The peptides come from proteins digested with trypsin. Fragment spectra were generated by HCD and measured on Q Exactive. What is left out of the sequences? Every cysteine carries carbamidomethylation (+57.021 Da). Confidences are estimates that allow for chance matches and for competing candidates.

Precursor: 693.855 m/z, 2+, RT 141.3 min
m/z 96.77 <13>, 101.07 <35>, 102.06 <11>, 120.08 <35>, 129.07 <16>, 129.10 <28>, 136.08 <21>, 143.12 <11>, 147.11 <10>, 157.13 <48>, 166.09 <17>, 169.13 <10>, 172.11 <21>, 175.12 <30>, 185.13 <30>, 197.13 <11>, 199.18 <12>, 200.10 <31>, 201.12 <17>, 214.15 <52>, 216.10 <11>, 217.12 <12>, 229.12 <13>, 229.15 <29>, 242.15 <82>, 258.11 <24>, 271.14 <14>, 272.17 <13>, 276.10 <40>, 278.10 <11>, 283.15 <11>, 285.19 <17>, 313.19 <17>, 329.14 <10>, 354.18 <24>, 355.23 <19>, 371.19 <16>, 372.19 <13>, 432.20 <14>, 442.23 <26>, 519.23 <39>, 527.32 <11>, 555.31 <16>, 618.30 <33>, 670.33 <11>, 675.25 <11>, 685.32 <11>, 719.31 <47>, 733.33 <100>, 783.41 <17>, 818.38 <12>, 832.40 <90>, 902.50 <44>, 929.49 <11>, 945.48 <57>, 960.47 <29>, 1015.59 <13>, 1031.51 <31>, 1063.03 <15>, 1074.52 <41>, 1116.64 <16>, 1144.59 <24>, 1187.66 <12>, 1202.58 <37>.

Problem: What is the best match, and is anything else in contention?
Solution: ALGAELVDVSCPR
Conf.: 99%
Also possible: none in contention

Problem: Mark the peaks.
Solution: {"175.12": "y1", "272.17": "y2", "432.20": "y3", "519.23": "y4", "618.30": "y5", "733.33": "y6", "832.40": "y7", "945.48": "y8", "1074.52": "y9", "1202.58": "y11", "185.13": "b2", "242.15": "b3", "313.19": "b4", "442.23": "b5", "555.31": "b6", "157.13": "a2", "214.15": "a3", "285.19": "a4", "527.32": "a6", "101.07": "int. GA-CO", "129.07": "int. GA", "258.11": "int. GAE", "371.19": "int. LGAE", "102.06": "immonium E"}

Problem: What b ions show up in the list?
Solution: b2, b3, b4, b5 and b6.

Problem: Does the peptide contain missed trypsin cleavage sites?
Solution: No.